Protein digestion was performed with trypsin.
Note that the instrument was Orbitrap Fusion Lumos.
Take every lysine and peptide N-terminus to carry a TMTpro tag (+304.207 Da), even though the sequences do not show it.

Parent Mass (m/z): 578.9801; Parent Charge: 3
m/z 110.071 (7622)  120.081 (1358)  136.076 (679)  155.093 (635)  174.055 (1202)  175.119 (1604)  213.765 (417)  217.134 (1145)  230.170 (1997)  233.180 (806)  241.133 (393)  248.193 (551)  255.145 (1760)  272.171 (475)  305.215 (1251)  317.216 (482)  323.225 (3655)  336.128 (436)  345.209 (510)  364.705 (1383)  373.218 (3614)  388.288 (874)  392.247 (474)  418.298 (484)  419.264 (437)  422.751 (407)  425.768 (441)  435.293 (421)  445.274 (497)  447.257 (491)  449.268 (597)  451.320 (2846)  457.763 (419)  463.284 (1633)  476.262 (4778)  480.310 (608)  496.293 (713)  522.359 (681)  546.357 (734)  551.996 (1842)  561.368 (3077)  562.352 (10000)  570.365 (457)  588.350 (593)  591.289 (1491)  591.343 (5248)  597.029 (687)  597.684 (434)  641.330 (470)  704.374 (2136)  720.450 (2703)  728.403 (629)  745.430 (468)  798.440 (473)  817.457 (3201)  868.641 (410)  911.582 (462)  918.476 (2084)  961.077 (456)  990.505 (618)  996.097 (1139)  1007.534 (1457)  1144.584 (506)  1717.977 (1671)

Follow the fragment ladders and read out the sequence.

The 3+ precursor at m/z 578.9801 corresponds to a neutral mass of 1733.918 Da.

y series (read from the C-terminus; start 19.018, water plus a proton):
y1 175.119: +156.101 = R
y2 272.171: +97.052 = P
y4 476.262: +204.091 = a mass that would fit F + G
y5 591.289: +115.027 = D
y6 704.374: +113.085 = L/I
y7 817.457: +113.083 = L/I
y8 1007.534: +190.077 = W(+3.99)
y9 1144.584: +137.050 = H
Last y -> MH+ (whole peptide): 590.34 = residues not identified by this step

b ladder from the N-terminus, baseline proton = 1.007:
b1 392.247: +391.240 = S with the terminal +304.21
b2 463.284: +71.037 = A
b3 591.343: +128.059 = Q
b4 728.403: +137.060 = H
b5 918.476: +190.073 = W(+3.99)

Sequence with mass gaps: SAQHW(kyn)LLD<204.091>PR. L is written for L/I.

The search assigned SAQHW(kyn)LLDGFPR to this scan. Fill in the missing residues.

- GF: calculated 204.090, observed 204.091
The peptide's calculated mass is 1733.917 Da.

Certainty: 0.90
Fragment assignments:
175.119,y1+ +R
272.171,y2+ +P
476.262,y4+ +GF
591.289,y5+ +D
704.374,y6+ +L
817.457,y7+ +L
1007.534,y8+ +W(kyn)
1144.584,y9+ +H
392.247,b1+ +S
463.284,b2+ +A
591.343,b3+ +Q
728.403,b4+ +H
364.705,b4++
918.476,b5+ +W(kyn)
255.145,y2-NH3+
990.505,y8-NH3+
445.274,b2-H2O+
435.293,a2+
110.071,imm(H)
120.081,imm(F)
305.215,intact tag